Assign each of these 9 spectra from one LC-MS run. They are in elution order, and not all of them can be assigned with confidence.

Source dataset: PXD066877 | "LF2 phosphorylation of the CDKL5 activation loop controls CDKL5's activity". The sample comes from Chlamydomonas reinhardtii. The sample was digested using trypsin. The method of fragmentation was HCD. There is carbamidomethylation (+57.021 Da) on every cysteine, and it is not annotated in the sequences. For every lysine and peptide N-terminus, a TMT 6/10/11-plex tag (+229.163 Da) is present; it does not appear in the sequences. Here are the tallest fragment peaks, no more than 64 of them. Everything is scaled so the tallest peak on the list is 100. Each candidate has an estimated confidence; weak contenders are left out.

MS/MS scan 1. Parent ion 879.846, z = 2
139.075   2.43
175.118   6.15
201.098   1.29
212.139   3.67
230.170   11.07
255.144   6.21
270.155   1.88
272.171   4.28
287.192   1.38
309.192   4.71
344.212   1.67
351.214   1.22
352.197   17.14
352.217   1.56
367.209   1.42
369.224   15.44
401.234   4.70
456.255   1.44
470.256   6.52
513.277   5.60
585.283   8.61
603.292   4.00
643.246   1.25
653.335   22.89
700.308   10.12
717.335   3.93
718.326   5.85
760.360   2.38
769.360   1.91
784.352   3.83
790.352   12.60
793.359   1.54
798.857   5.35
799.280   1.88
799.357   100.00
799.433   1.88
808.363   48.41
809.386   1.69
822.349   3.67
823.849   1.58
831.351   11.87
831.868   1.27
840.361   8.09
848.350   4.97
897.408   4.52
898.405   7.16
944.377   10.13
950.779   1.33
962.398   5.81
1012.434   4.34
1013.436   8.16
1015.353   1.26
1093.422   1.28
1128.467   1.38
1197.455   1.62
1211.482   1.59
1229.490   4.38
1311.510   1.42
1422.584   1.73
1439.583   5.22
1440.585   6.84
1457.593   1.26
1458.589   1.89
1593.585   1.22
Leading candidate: GGGS[Phospho]DDEDGM[Oxidation]GSPPR, almost certain
Theoretical neutral mass: 1757.6767 Da
Explained intensity: 33%
Bond coverage: 9 of 14
Taxon: Chlamydomonas reinhardtii
Residues the ladder does not order: S4-D8, G9-M10
Fragment annotation:
* 175.118 = y1
* 230.170 = whole tag
* 255.144 = y2-NH3
* 272.171 = y2
* 287.192 = b1
* 344.212 = b2
* 351.214 = y3-H2O
* 352.197 = y3-NH3
* 369.224 = y3
* 401.234 = b3
* 456.255 = y4
* 470.256 = b4-H3PO4
* 513.277 = y5
* 585.283 = b5-H3PO4
* 653.335 = y7-CH4SO
* 700.308 = b6-H3PO4
* 717.335 = y7
* 897.408 = y9-CH4SO
* 944.377 = b8-H3PO4
* 1012.434 = y10-CH4SO

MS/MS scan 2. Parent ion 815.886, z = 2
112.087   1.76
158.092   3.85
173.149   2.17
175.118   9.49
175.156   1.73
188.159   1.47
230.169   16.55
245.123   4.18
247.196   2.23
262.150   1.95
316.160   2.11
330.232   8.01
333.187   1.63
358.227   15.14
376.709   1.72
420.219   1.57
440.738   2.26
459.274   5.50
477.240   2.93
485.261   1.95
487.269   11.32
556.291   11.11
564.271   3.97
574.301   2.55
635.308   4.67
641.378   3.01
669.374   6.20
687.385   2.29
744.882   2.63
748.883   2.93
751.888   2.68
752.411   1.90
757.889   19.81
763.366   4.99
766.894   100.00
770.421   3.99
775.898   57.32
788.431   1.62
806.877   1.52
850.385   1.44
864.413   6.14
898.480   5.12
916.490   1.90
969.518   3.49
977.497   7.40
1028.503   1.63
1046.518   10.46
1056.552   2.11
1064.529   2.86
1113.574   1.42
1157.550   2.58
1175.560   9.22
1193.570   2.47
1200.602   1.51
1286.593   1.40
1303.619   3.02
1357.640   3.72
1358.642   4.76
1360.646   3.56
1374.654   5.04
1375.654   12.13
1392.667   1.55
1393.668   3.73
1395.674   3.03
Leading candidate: QES[Phospho]LTQASGSASR, almost certain
Theoretical neutral mass: 1629.7562 Da
Explained intensity: 62%
Bond coverage: 12 of 12
Taxon: Chlamydomonas reinhardtii
Residues the ladder does not order: none
Fragment annotation:
* 112.087 = R-NH3 immonium
* 158.092 = y1-NH3
* 175.118 = y1
* 230.169 = whole tag
* 245.123 = y2-NH3
* 262.150 = y2
* 316.160 = y3-NH3
* 330.232 = a1
* 333.187 = y3
* 358.227 = b1
* 420.219 = y4
* 459.274 = a2
* 477.240 = y5
* 487.269 = b2
* 556.291 = b3-H3PO4
* 564.271 = y6
* 635.308 = y7
* 669.374 = b4-H3PO4
* 763.366 = y8
* 766.894 = parent-H3PO4²⁺
* 770.421 = b5-H3PO4
* 806.877 = parent-H2O²⁺
* 850.385 = b5-H2O
* 864.413 = y9
* 898.480 = b6-H3PO4
* 969.518 = b7-H3PO4
* 977.497 = y10
* 1046.518 = y11-H3PO4
* 1056.552 = b8-H3PO4
* 1113.574 = b9-H3PO4
* 1175.560 = y12-H3PO4
* 1200.602 = b10-H3PO4

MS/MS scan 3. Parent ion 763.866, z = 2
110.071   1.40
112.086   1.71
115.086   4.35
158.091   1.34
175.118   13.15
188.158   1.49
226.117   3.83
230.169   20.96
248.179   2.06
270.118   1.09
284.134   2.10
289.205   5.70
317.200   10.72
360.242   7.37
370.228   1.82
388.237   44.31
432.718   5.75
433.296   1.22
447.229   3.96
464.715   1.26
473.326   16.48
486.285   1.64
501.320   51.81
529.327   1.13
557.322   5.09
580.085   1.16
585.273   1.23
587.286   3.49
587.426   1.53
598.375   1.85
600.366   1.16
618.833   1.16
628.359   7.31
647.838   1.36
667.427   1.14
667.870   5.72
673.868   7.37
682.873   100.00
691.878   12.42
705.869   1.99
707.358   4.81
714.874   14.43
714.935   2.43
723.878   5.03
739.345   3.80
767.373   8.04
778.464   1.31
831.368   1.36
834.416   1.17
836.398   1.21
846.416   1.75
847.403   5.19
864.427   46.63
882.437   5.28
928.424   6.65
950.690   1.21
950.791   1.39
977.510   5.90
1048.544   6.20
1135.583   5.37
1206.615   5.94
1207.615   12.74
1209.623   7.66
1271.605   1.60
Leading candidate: SALPPM[Oxidation]AS[Phospho]GAGSR, highly likely; or SALPPM[Oxidation]ASGAGS[Phospho]R, less likely
The site of the modification is ambiguous.
Theoretical neutral mass: 1525.7163 Da
Explained intensity: 40%
Bond coverage: 6 of 12
Taxon: Chlamydomonas reinhardtii
Residues the ladder does not order: P5-S8, G9-S12
Fragment annotation for the leading candidate:
* 112.086 = R-NH3 immonium
* 158.091 = y1-NH3
* 175.118 = y1
* 230.169 = whole tag
* 289.205 = a1
* 317.200 = b1
* 360.242 = a2
* 370.228 = b2-H2O
* 388.237 = b2
* 447.229 = y5
* 464.715 = y10-H3PO4²⁺
* 473.326 = a3
* 501.320 = b3
* 587.286 = y7-H3PO4
* 598.375 = b4
* 714.874 = parent-H3PO4²⁺
* 778.464 = b6-CH4SO
* 831.368 = y9-H3PO4
* 928.424 = y10-H3PO4

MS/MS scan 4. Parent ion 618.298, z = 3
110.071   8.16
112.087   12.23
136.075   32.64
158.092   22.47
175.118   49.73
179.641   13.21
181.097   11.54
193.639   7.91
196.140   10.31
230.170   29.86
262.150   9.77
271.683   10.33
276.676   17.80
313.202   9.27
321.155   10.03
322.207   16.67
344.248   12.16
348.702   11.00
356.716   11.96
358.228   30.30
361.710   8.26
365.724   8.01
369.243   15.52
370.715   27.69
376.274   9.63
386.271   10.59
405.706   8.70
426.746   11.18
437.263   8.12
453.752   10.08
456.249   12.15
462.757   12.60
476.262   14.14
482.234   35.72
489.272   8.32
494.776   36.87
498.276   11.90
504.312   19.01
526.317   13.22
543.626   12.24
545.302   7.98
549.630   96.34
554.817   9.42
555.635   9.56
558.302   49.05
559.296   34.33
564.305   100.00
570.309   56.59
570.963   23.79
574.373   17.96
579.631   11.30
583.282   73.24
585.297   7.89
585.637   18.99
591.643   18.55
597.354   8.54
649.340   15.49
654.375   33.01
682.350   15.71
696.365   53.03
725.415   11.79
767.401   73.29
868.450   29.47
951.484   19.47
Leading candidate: RPS[Phospho]TSM[Oxidation]TALTSGYR, more likely than not; or RPSTS[Phospho]M[Oxidation]TALTSGYR, less likely
The site of the modification is ambiguous.
Taxon: Chlamydomonas reinhardtii
Fragment annotation for the leading candidate:
* 112.087 = R-NH3 immonium
* 136.075 = Y immonium
* 158.092 = y1-NH3
* 175.118 = y1
* 193.639 = b1²⁺
* 230.170 = whole tag
* 276.676 = b3-H3PO4²⁺
* 321.155 = y2-NH3
* 370.715 = b5-H3PO4²⁺
* 386.271 = b1
* 482.234 = y4
* 583.282 = y5
* 585.637 = parent-H3PO4³⁺
* 696.365 = y6
* 767.401 = y7
* 868.450 = y8
* 951.484 = y9-CH4SO

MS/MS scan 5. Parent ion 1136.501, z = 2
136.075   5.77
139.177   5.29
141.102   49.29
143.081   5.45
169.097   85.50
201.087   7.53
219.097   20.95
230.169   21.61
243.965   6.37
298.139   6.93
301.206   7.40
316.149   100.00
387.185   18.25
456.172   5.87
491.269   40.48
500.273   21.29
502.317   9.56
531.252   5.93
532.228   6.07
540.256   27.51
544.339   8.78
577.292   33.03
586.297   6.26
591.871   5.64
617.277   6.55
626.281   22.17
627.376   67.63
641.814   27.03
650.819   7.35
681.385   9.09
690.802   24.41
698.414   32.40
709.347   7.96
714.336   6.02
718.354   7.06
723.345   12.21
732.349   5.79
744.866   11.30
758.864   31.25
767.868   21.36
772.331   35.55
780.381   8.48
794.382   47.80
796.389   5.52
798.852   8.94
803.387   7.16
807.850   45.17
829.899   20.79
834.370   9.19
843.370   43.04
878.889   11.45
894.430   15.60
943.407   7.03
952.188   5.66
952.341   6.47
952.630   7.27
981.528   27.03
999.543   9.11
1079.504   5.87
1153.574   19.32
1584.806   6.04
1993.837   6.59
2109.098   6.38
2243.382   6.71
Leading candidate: ASRT[Phospho]APADGDEYAAAEAPAE, highly likely
Theoretical neutral mass: 2270.9895 Da
Explained intensity: 75%
Bond coverage: 13 of 19
Residues the ladder does not order: S2-R3, T4-A5, P6-D8, G9-D10, A19-E20
Fragment annotation:
* 136.075 = Y immonium
* 141.102 = AP-CO internal
* 143.081 = AA internal
* 169.097 = AP internal
* 201.087 = y2-H2O
* 219.097 = y2
* 230.169 = whole tag
* 298.139 = y3-H2O
* 301.206 = b1
* 316.149 = y3
* 387.185 = y4
* 456.172 = PADGD internal
* 544.339 = b3
* 577.292 = b10-H3PO4²⁺
* 617.277 = b10-H2O²⁺
* 626.281 = b10²⁺
* 627.376 = b4-H3PO4
* 641.814 = b11-H3PO4²⁺
* 690.802 = b11²⁺
* 698.414 = b5-H3PO4
* 723.345 = b12-H3PO4²⁺
* 758.864 = b13-H3PO4²⁺
* 772.331 = b12²⁺
* 794.382 = b14-H3PO4²⁺
* 796.389 = b5
* 798.852 = b13-H2O²⁺
* 807.850 = b13²⁺
* 829.899 = b15-H3PO4²⁺
* 834.370 = b14-H2O²⁺
* 843.370 = b14²⁺
* 878.889 = b15²⁺
* 943.407 = b16²⁺
* 981.528 = b8-H3PO4
* 1079.504 = b8
* 1153.574 = b10-H3PO4

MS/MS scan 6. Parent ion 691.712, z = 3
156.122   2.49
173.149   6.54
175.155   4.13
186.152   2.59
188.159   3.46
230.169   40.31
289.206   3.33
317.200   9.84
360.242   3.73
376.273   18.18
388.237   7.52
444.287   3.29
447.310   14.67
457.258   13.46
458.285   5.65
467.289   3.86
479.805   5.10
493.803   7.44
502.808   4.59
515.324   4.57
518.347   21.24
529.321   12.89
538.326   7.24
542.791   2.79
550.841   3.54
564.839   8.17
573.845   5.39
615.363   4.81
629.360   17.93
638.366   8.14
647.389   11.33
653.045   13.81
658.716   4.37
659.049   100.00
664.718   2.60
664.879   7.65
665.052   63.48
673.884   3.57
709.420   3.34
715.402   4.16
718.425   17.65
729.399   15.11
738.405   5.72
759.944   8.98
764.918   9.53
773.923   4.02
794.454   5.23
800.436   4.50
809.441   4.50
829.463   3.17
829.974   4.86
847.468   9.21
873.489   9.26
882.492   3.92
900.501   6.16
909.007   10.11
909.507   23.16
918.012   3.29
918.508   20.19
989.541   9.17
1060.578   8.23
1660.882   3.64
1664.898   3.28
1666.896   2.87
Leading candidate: SAS[Phospho]TKAAAEAEAAK, almost certain
Theoretical neutral mass: 2072.1123 Da
Explained intensity: 65%
Bond coverage: 13 of 13
Taxon: Chlamydomonas reinhardtii
Residues the ladder does not order: none
Fragment annotation:
* 230.169 = whole tag
* 289.206 = a1
* 317.200 = b1
* 360.242 = a2
* 376.273 = y1
* 388.237 = b2
* 447.310 = y2
* 457.258 = b3-H3PO4
* 458.285 = b5-H3PO4²⁺
* 493.803 = b6-H3PO4²⁺
* 518.347 = y3
* 529.321 = b7-H3PO4²⁺
* 542.791 = b6²⁺
* 564.839 = b8-H3PO4²⁺
* 629.360 = b9-H3PO4²⁺
* 647.389 = y4
* 659.049 = parent-H3PO4³⁺
* 664.879 = b10-H3PO4²⁺
* 709.420 = y10²⁺
* 718.425 = y5
* 729.399 = b11-H3PO4²⁺
* 759.944 = y11²⁺
* 764.918 = b12-H3PO4²⁺
* 794.454 = y12-H3PO4²⁺
* 800.436 = b13-H3PO4²⁺
* 829.463 = y6-H2O
* 829.974 = y13-H3PO4²⁺
* 847.468 = y6
* 900.501 = y7-H2O
* 918.508 = y7
* 989.541 = y8
* 1060.578 = y9

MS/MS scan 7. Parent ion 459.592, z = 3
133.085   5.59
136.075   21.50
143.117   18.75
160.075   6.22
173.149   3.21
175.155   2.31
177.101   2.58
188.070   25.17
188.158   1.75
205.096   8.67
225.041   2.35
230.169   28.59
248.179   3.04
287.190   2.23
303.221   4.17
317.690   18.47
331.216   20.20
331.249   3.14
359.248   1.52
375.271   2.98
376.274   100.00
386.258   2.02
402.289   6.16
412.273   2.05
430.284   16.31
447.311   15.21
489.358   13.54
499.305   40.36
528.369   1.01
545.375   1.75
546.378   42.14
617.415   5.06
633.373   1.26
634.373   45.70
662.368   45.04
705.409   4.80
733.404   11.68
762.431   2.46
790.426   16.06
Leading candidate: TVS[Phospho]YAGIK, almost certain
Theoretical neutral mass: 1375.7518 Da
Explained intensity: 68%
Bond coverage: 6 of 7
Taxon: Chlamydomonas reinhardtii
Residues the ladder does not order: S3-Y4
Fragment annotation:
* 136.075 = Y immonium
* 230.169 = whole tag
* 303.221 = a1
* 331.216 = b1
* 359.248 = y1-NH3
* 376.274 = y1
* 402.289 = a2
* 412.273 = b2-H2O
* 430.284 = b2
* 489.358 = y2
* 499.305 = b3-H3PO4
* 528.369 = y3-H2O
* 546.378 = y3
* 617.415 = y4
* 662.368 = b4-H3PO4
* 733.404 = b5-H3PO4
* 790.426 = b6-H3PO4

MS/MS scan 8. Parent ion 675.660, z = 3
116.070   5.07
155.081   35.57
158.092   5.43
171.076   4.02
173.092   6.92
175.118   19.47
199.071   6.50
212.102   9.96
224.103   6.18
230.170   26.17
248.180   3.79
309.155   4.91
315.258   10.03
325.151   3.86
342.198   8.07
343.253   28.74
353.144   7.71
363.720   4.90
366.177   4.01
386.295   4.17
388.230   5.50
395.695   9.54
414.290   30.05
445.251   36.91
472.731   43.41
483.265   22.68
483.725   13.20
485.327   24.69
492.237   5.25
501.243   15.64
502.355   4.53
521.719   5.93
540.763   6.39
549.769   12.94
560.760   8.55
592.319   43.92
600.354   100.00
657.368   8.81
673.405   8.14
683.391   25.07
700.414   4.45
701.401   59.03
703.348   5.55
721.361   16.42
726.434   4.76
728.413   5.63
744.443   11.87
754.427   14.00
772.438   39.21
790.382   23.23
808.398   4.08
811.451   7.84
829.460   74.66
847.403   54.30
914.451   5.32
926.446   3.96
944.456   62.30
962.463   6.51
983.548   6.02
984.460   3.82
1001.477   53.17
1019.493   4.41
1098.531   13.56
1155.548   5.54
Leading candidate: LAADTAGPGPGS[Phospho]EFGGGVR, almost certain
Theoretical neutral mass: 2023.9567 Da
Explained intensity: 85%
Bond coverage: 13 of 18
Taxon: Chlamydomonas reinhardtii
Residues the ladder does not order: P8-G9, P10-S12, G16-V18
Fragment annotation:
* 155.081 = GP internal
* 158.092 = y1-NH3
* 173.092 = TA internal
* 175.118 = y1
* 212.102 = GPG internal
* 230.170 = whole tag
* 309.155 = GPGP internal
* 315.258 = a1
* 343.253 = b1
* 386.295 = a2
* 388.230 = y4
* 395.695 = y8-H3PO4²⁺
* 414.290 = b2
* 445.251 = y5
* 472.731 = y10-H3PO4²⁺
* 485.327 = b3
* 501.243 = y11-H3PO4²⁺
* 521.719 = y10²⁺
* 549.769 = y12-H3PO4²⁺
* 592.319 = y6
* 600.354 = b4
* 673.405 = a5
* 683.391 = b5-H2O
* 701.401 = b5
* 703.348 = y7-H2O
* 721.361 = y7
* 744.443 = a6
* 754.427 = b6-H2O
* 772.438 = b6
* 790.382 = y8-H3PO4
* 811.451 = b7-H2O
* 829.460 = b7
* 847.403 = y9-H3PO4
* 944.456 = y10-H3PO4
* 1001.477 = y11-H3PO4
* 1098.531 = y12-H3PO4
* 1155.548 = y13-H3PO4

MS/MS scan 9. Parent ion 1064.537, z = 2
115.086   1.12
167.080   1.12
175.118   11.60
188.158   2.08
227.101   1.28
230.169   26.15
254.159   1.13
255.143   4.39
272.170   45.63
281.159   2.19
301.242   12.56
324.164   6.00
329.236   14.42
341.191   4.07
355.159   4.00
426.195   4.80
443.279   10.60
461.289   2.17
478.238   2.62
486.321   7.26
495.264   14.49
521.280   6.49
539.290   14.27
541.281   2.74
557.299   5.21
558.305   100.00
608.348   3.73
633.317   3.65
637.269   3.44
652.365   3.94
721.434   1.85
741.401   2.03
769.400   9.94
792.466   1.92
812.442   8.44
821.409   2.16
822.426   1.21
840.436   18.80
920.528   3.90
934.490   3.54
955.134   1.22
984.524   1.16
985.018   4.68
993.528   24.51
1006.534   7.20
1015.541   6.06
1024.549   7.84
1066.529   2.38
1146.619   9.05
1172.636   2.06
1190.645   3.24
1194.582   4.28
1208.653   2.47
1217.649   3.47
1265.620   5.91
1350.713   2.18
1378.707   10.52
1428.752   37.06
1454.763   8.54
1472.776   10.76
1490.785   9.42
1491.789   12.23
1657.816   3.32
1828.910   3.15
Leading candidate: VNDPNAPEQALIPTS[Phospho]PR, almost certain
Theoretical neutral mass: 2127.0564 Da
Explained intensity: 65%
Bond coverage: 12 of 16
Taxon: Chlamydomonas reinhardtii
Residues the ladder does not order: P4-N5, P7-E8, P13-S15
Fragment annotation:
* 175.118 = y1
* 227.101 = PE internal
* 230.169 = whole tag
* 254.159 = y2-H2O
* 255.143 = y2-NH3
* 272.170 = y2
* 301.242 = a1
* 329.236 = b1
* 341.191 = y3-H3PO4
* 355.159 = PEQ internal
* 426.195 = APEQ internal
* 443.279 = b2
* 539.290 = y5-H3PO4
* 541.281 = b3-NH3
* 558.305 = b3
* 637.269 = y5
* 652.365 = PEQALI internal
* 741.401 = a5
* 769.400 = b5
* 812.442 = a6
* 822.426 = b6-H2O
* 840.436 = b6
* 1015.541 = parent-H3PO4²⁺
* 1066.529 = b8
* 1190.645 = y11-H3PO4
* 1194.582 = b9
* 1265.620 = b10
* 1350.713 = a11
* 1378.707 = b11
* 1472.776 = y14-H3PO4
* 1491.789 = b12